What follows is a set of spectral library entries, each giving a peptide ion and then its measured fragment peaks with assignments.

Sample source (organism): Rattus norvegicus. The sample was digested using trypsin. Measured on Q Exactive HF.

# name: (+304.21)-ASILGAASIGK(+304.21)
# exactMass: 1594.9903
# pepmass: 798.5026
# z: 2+
# M/Z	Relative	assignment
1439.713	999
1595.840	890
1595.996	749	prec
628.341	538
1439.875	453
1434.700	422
1434.859	246
1029.540	241
442.277	224
508.341	170	y(2)
907.553	165	y(7)
1421.693	145
567.310	141
689.451	141	b(4)
576.368	130	b(3)
230.170	114
888.547	113	b(7)
463.283	112	b(2)
1153.570	110
708.457	108	y(4)
817.510	107	b(6)
1020.638	100	y(8)
779.494	99	y(5)
975.579	99	b(8)
376.251	93	b(1)
305.214	86	cleaved tag
1465.707	83
746.473	82	b(5)
1417.683	80
1144.568	72
968.509	71
425.251	71
1070.653	66	b(9)-H2O
451.320	65	y(1)
1220.753	63	y(10)
175.119	58
621.425	58	y(3)
680.394	55
548.373	51	a(3)
1366.672	50
967.505	47
233.180	47
850.531	47	y(6)
452.283	45
1334.698	42
781.441	41
110.071	37
1163.505	37
916.456	36
957.569	34	b(8)-H2O
1290.633	32
120.081	32
1363.669	31
1366.833	30
789.507	30
743.369	30
1421.860	29
1024.528	29
1145.682	29	b(10)
348.256	28	a(1)
1395.687	26
183.149	25
1133.722	25	y(9)
424.288	24
726.272	24
382.245	23
1333.695	23
323.225	23
558.357	23	b(3)-H2O
1088.666	22	b(9)
1291.790	22
1125.573	22
915.455	21
232.177	19
388.288	19
1416.838	19
1363.824	19
789.423	18
158.092	17
834.468	15
815.408	15
232.140	15
661.456	15	a(4)
211.144	14
737.409	14
814.404	14
112.087	14
861.501	13
996.449	13
1060.675	13	a(9)
853.479	13
136.076	13
445.272	13	b(2)-H2O
822.400	12
285.192	12
1135.558	12
776.407	12
435.288	11	a(2)
914.525	11
726.344	11
P(correct): 99%

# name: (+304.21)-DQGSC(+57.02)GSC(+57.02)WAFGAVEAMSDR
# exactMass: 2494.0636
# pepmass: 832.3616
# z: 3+
# M/Z	Relative	assignment
935.425	999	y(9)
1082.494	956	y(10)
159.092	768	immonium W
1153.531	565	y(11)
1156.468	520	b(8)
996.438	377	b(7)
708.298	361	y(6)
807.366	336	y(7)
692.354	291	b(4)
1065.460	285	y(10)-NH3
579.255	274	y(5)
175.119	264	y(1)
978.427	261	b(7)-H2O
878.403	235	y(8)
909.405	227	b(6)
605.321	211	b(3)
852.384	210	b(5)
1339.610	200	y(12)
1251.538	186
818.396	171
120.081	154	immonium F
1138.457	152	b(8)-H2O
420.241	127	b(1)
1128.474	127	a(8)
1413.585	124	b(10)
548.300	119	b(2)
1284.528	112
377.178	108	y(3)
674.343	107	b(4)-H2O
1322.577	101	y(12)-NH3
508.218	99	y(4)
968.442	95	a(7)
834.373	94	b(5)-H2O
1342.548	93	b(9)
743.364	93
1047.448	87
276.134	79	int(AFG)
319.122	76	int(C(+57.02)W-CO)
287.081	64	int(GSC(+57.02)-H2O)
1314.551	60	a(9)
664.358	54	a(4)
347.117	52	int(C(+57.02)W)
498.230	50
1499.640	48	y(13)
205.097	47	int(FG)
346.680	43
960.416	43
824.389	41	a(5)
418.154	41	int(C(+57.02)WA)
360.152	39	y(3)-NH3
1140.690	37
305.092	37	int(GSC(+57.02))
139.050	36
323.225	36
346.189	35
258.124	32	int(WA)
451.320	32
719.407	32
726.324	31
1296.538	30
400.696	29
1064.477	29	y(10)-H2O
136.076	29
337.675	29
690.288	29	y(6)-H2O
1256.533	28
2494.468	28
290.146	27	y(2)
158.092	27	y(1)-NH3
1233.527	26
230.129	26	int(WA-CO)
1110.462	26
229.118	26	int(VE)
300.155	25	int(AVE)
1526.666	25
806.379	25
273.119	24	y(2)-NH3
917.414	24	y(9)-H2O
248.070	24	int(SC(+57.02))
191.118	24
1213.489	24
1109.459	23
1029.435	23
491.193	23	y(4)-NH3
1617.668	23	b(12)
1013.465	23
228.113	23
1385.588	22	a(10)
230.170	22
356.102	21
1324.535	21	b(9)-H2O
1135.517	21	y(11)-H2O
918.400	21	y(9)-NH3
995.439	21
218.059	21	int(C(+57.02)G)
1304.564	21
116.016	20
489.225	19
143.118	19
428.213	18
P(correct): 99%

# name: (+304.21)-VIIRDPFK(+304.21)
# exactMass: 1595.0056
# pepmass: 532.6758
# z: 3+
# M/Z	Relative	assignment
1439.891	999
1596.012	572	prec
1434.875	545
1275.739	386
1285.779	304
695.441	245	y(3)
901.579	237	b(5)
1281.762	181
1287.777	158
110.071	151
451.320	143	y(1)
1268.751	121
517.367	111	b(2)
1283.768	110
1303.736	108
1273.742	107
1313.769	98
1421.863	91
1463.875	91
404.283	90	b(1)
120.081	85	immonium F
305.214	79	cleaved tag
1163.710	74
884.552	73	b(5)-NH3
1257.715	72
1211.730	72
746.461	70
829.594	68
230.170	68
418.298	66
741.444	59
1279.761	53
620.358	52
598.389	50	y(2)
1177.593	49
489.336	47
1202.702	45
1366.849	45
1007.589	45
804.561	44
1170.555	44
1417.850	42
1106.555	41
1309.758	40
1241.591	40
840.453	37
461.304	35
630.451	35	b(3)
388.288	34
810.466	34	y(4)
323.225	33
786.552	33	b(4)
404.124	32
703.393	30
745.456	28
1311.763	27
540.323	25
566.346	25
1003.575	25
175.087	25
1363.838	25
433.273	24
1013.518	24
233.180	24
136.076	23
175.119	23
744.453	22
1036.614	22
1071.608	21
740.443	21
159.092	20
949.540	20	y(5)-NH3
491.315	20
376.288	19	a(1)
522.357	18
538.317	18
1503.790	17
115.086	17
812.460	16
1192.740	16	y(7)
904.452	15
508.287	15
767.392	15
112.087	15	immonium R-NH3
521.259	15
908.543	15
275.081	15
392.247	15
390.304	15
440.283	14
267.109	14
535.303	14
1031.596	14
232.177	14
547.340	14
1193.711	14
155.081	13
242.113	12
110.060	12
255.110	12
P(correct): 99%

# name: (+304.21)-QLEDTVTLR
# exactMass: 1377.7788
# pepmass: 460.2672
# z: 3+
# M/Z	Relative	assignment
433.273	999	b(1)
704.393	501	y(6)
546.357	378	b(2)
389.251	354	y(3)
589.367	289	y(5)
488.319	235	y(4)
175.119	214	y(1)
815.425	136	y(7)-H2O
305.214	134	cleaved tag
451.320	134
686.383	133	y(6)-H2O
790.426	128	b(4)
405.278	121	a(1)
833.436	120	y(7)
322.241	111
675.399	94	b(3)
518.362	79	a(2)
515.351	66
187.144	63	int(TL-CO)
215.139	62	int(TL)
288.203	60	y(2)
529.330	59	b(2)-NH3
173.128	58	int(TV-CO)
372.224	57	y(3)-NH3
120.081	55
271.176	50	y(2)-NH3
203.142	47
501.336	47
797.415	47
873.462	45	b(5)-H2O
110.071	43
158.092	42	y(1)-NH3
217.082	40	int(DT)
432.270	39
323.225	36
564.404	35
227.066	34	int(ED-H2O)
217.140	33
199.071	33	int(DT-H2O)
399.187	31
381.176	30
243.134	30	int(LE)
189.087	29	int(DT-CO)
201.123	28	int(TV)
891.474	28	b(5)
230.170	28
919.625	27
660.370	27
298.140	24
628.435	21
647.404	21	a(3)
762.504	21
197.128	21	int(TL-H2O)
418.298	20
522.357	20
545.340	20
115.086	19
658.373	18	b(3)-NH3
245.077	18	int(ED)
183.113	18	int(TV-H2O)
417.198	18	int(DTVT)
136.076	17
345.224	17
248.194	17
144.065	17
946.519	17	y(8)
171.076	17
270.145	17
116.071	15
571.356	15	y(5)-H2O
328.114	15
623.404	15
440.283	15
358.161	15	int(LED)
487.356	14
156.113	14
773.400	13	b(4)-NH3
112.087	13	immonium R-NH3
284.160	13
759.490	13
159.076	12
388.288	12
928.507	11	y(8)-H2O
181.061	11
470.308	11	y(4)-H2O
233.180	11
471.291	11	y(4)-NH3
304.230	11
640.378	10
155.118	10
548.300	10
P(correct): 99%

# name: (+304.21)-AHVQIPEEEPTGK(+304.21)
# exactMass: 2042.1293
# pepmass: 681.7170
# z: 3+
# M/Z	Relative	assignment
740.437	999	b(4)
706.441	689	y(4)
513.310	457	b(2)
612.378	391	b(3)
853.521	338	b(5)
1190.622	209	y(8)
508.341	188	y(2)
609.389	175	y(3)
825.526	147	a(5)
712.442	142	a(4)
356.145	132	int(PEE)
485.188	118	int(PEEE)
227.102	105	int(PE)
376.251	104	b(1)
629.405	99
584.383	76	a(3)
199.107	75	int(PT)
451.320	67	y(1)
835.484	64	y(5)
110.071	60	immonium H
964.527	56	y(6)
817.474	51	y(5)-H2O
305.214	48	cleaved tag
485.315	39	a(2)
388.288	37
688.431	35	y(4)-H2O
838.426	35
259.092	30	int(EE)
709.384	30
1093.570	30	y(7)
230.170	29
457.193	29	int(EEPT)
619.373	29
1208.659	27	b(8)
1079.616	26	b(7)
946.517	25	y(6)-H2O
171.113	24	int(PT-CO)
516.346	22
1172.611	22	y(8)-H2O
243.161	22
562.315	21
808.498	19
241.082	17	int(EE-H2O)
228.134	17	int(VQ)
467.177	17
1154.600	17
1075.560	16	y(7)-H2O
348.256	16	a(1)
388.135	16	int(EEE)
1034.500	16
323.225	16
1338.707	15
120.081	15
1055.502	14
644.404	14
809.530	13
548.372	13
591.378	13	y(3)-H2O
2044.176	12
214.155	12
1888.053	12
722.429	12	b(4)-H2O
328.150	11	int(EPT)
338.134	11	int(PEE-H2O)
925.456	11
233.180	10
P(correct): 99%

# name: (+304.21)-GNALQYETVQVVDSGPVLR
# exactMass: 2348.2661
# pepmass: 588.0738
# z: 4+
# M/Z	Relative	assignment
547.316	999	b(3)
743.405	766	y(7)
788.458	622	b(5)
660.400	563	b(4)
628.378	556	y(6)
842.473	431	y(8)
476.280	296	b(2)
136.076	280	immonium Y
941.541	236	y(9)
541.346	203	y(5)
1605.885	186
1762.009	164
376.150	156	int(YET-H2O)
1069.600	150	y(10)
175.119	149	y(1)
484.324	145	y(4)
519.321	144	a(3)
1163.601	130	b(8)-H2O
451.320	128
110.071	127
1080.567	102	b(7)
1601.870	99
120.081	94
293.113	89	int(YE)
489.336	87
1181.613	81	b(8)
1052.577	77	y(10)-NH3
951.523	69	b(6)
708.330	64
228.134	62	int(VQ)
440.283	62
394.161	62	int(YET)
1218.668	60
1007.497	60
1388.774	59
1269.716	53	y(12)
1168.669	53	y(11)
1459.813	51
213.087	50
1317.730	49
632.406	49	a(4)
418.298	49
329.182	48	int(TVQ)
323.225	47
487.181	47
1449.769	45
265.118	44	int(YE-CO)
247.108	44
1262.670	43	b(9)-H2O
173.128	43	int(TV-CO)
305.214	43	cleaved tag
1051.589	43	y(10)-H2O
1105.585	43
824.459	41	y(8)-H2O
201.123	41	int(TV)
242.666	40	y(4)++
475.320	40
1343.771	38
421.172	37	int(QYE)
1146.578	35
230.170	35
419.242	35
725.394	35	y(7)-H2O
760.465	34	a(5)
504.209	34
169.134	33	int(PV-CO)
264.134	33
288.203	33	y(2)
560.409	33
651.401	32
603.277	32
617.322	32
312.154	31
215.103	31	int(VD)
476.766	31
242.150	30	int(LQ)
923.530	29	y(9)-H2O
1398.758	29	y(13)
348.256	29
621.288	28
822.416	28
677.427	28
200.139	28	int(VQ-CO)
546.313	27
1452.771	27
586.251	26
726.383	26	y(7)-NH3
580.363	26
362.236	25	b(1)
171.149	25
614.382	24
505.191	23
366.209	23
475.219	23
197.128	23	int(PV)
183.113	22	int(TV-H2O)
731.334	22
195.076	22
387.271	22	y(3)
327.202	21	int(VQV)
P(correct): 99%